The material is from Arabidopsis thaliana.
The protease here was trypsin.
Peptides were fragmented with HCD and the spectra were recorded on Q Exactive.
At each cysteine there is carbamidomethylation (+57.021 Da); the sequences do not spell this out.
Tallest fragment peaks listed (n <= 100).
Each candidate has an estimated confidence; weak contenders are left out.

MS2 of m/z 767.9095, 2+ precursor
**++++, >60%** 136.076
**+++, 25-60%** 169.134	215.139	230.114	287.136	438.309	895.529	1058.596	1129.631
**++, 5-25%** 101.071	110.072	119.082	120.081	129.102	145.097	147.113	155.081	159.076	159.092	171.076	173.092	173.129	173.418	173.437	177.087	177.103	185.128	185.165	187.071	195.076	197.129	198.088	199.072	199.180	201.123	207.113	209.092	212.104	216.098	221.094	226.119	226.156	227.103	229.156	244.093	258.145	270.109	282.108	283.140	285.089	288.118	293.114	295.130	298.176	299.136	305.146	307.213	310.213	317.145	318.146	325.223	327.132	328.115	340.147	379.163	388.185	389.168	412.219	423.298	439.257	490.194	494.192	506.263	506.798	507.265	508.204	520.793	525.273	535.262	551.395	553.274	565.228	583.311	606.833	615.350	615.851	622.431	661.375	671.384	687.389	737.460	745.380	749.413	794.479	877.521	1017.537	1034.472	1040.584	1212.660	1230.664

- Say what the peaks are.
  - y2, 177.087
- y3, 305.146
- b2, 226.156
- b3, 325.223
- b4, 438.309
- b5, 551.395
- b6, 622.431
- b7, 737.460
- b8, 794.479
- b9, 895.529
- b10, 1058.596
- b11, 1129.631
- b12, 1230.664
- b12++, 615.851
- y2-H2O, 159.076
- y3-H2O, 287.136
- y3-NH3, 288.118
- y4-H2O, 388.185
- y4-NH3, 389.168
- b3-H2O, 307.213
- b9-H2O, 877.521
- b9-H2O++, 439.257
- b10-H2O, 1040.584
- b10-H2O++, 520.793
- b12-H2O, 1212.660
- b12-H2O++, 606.833
- int. ADG, 244.093
- int. TQS-H2O, 299.136
- int. PVI, 310.213
- int. TQS, 317.145
- int. PVIL, 423.298
- imm(Q), 101.071
- imm(Y), 136.076

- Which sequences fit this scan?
  KPVILADGTYATQSA
Reliability: almost certain

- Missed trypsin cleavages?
  Count: 0.

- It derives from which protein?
  Coatomer subunit beta-1 (At4g31480, Q9SV21), residues 511 to 525; number of other genes with the same peptide: 1.

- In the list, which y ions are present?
  y2 and y3.

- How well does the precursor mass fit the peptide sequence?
  The expected m/z is 767.9092, making the error +0.4 ppm.